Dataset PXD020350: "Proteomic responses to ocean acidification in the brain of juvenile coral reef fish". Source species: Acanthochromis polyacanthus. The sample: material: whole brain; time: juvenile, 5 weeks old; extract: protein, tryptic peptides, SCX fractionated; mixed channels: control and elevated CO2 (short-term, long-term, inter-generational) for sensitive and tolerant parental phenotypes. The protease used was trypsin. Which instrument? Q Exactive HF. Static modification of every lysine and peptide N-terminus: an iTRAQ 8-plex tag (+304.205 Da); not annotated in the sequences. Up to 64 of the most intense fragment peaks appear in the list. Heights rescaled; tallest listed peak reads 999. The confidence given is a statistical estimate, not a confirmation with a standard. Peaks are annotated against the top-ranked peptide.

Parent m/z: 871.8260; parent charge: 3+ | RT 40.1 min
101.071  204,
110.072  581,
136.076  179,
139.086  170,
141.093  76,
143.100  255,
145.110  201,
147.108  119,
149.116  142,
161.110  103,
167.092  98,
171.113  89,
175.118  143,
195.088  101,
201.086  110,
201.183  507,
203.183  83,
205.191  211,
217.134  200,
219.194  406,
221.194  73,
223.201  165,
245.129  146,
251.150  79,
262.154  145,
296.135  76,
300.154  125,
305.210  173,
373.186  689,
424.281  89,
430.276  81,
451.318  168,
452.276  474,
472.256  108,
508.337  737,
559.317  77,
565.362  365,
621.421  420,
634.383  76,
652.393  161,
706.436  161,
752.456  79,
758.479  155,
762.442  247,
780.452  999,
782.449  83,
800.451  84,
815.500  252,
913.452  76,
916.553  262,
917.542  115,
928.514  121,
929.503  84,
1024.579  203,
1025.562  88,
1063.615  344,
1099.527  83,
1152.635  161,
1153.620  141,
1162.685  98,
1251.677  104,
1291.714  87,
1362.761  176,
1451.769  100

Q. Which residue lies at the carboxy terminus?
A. Lysine, K.

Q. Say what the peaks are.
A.
y1 451.318
y2 508.337
y3 621.421
y4 758.479
y5 815.500
y6 916.553
y7 1063.615
y8 1162.685
y9 1291.714
y10 1362.761
b1 452.276
b2 565.362
b3 652.393
b4 780.452
b6 1024.579
b7 1152.635
b10 1451.769
b3-18 634.383
b4-18 762.442
a1 424.281
a4 752.456
int GH-28 167.092
int VA 171.113
int GH 195.088
int AE 201.086
int PF-28 217.134
int PF 245.129
int HL 251.150
int TGH 296.135
int VAE 300.154
int QPF 373.186
int PFQV 472.256
imm(Q) 101.071
imm(H) 110.072
cleaved tag 305.210

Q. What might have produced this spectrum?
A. FLSQPFQVAEVFTGHLGK (confidence 99%)

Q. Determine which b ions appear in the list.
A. b1, b2, b3, b4, b6, b7 and b10.